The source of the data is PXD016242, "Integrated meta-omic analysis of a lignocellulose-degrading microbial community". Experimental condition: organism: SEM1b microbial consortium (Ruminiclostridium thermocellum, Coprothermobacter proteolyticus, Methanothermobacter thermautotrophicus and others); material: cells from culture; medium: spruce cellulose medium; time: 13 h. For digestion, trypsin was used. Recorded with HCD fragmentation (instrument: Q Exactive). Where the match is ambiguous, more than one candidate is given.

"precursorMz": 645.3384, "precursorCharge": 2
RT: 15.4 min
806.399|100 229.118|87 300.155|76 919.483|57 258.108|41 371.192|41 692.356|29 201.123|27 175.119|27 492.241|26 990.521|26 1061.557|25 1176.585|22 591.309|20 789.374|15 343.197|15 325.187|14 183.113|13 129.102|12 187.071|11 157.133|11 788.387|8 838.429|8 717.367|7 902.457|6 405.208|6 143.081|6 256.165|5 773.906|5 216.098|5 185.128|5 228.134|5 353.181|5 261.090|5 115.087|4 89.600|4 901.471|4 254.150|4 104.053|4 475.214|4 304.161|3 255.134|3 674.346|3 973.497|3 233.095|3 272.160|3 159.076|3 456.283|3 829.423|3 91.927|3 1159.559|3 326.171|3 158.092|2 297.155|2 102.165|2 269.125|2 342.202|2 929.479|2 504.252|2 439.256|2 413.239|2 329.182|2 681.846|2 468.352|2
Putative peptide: IDAAINTVSTER
Estimated confidence: 0.99
Modifications: none
Calculated mass: 1288.6623 Da
Mass error: -0.0 ppm
Backbone bonds with an ion: 11 of 11
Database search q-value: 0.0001
Organism: Acetivibrio thermocellus
Order not shown by the fragments: none
Assignments: 115.087 [int AA-28] | 143.081 [int AA] | 157.133 [int AI-28] | 158.092 [y1-17] | 159.076 [int DA-28] | 175.119 [y1] | 185.128 [int AI] | 187.071 [int DA] | 201.123 [a2] | 216.098 [int NT] | 228.134 [int IN] | 229.118 [b2] | 256.165 [int AAI] | 258.108 [int DAA] | 272.160 [a3] | 300.155 [b3] | 304.161 [y2] | 329.182 [int INT] | 343.197 [a4] | 353.181 [b4-18] | 371.192 [b4] | 405.208 [y3] | 475.214 [y4-17] | 492.241 [y4] | 591.309 [y5] | 674.346 [y6-18] | 692.356 [y6] | 788.387 [y7-18] | 789.374 [y7-17] | 806.399 [y7] | 901.471 [y8-18] | 902.457 [y8-17] | 919.483 [y8] | 973.497 [y9-17] | 990.521 [y9] | 1061.557 [y10] | 1159.559 [y11-17] | 1176.585 [y11]